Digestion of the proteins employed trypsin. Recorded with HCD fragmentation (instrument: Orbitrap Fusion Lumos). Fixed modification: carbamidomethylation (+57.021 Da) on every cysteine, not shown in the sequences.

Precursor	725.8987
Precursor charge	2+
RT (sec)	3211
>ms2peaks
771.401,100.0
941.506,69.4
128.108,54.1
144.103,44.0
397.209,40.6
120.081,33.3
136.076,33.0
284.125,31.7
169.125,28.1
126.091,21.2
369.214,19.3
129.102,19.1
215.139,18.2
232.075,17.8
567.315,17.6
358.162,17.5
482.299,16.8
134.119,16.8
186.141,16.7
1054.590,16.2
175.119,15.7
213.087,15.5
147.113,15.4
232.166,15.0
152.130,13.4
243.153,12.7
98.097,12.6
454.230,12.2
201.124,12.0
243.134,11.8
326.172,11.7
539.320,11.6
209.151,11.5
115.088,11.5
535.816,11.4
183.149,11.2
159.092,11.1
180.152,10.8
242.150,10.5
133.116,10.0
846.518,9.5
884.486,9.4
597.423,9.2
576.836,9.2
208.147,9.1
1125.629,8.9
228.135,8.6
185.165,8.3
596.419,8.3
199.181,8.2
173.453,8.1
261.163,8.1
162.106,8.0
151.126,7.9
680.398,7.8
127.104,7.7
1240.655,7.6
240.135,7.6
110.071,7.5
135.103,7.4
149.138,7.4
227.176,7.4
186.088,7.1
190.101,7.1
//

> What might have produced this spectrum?
LPDAIGIPEEQLR, probability 99%

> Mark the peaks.
175.119: y_1, 183.149: a_2, 242.150: internal AIG, 284.125: internal PDA, 326.172: b_3, 369.214: a_4, 397.209: b_4, 454.230: internal PDAIG, 539.320: a_6, 567.315: b_6, 680.398: b_7, 771.401: y_6, 884.486: y_7, 941.506: y_8, 1054.590: y_9, 1125.629: y_10, 1240.655: y_11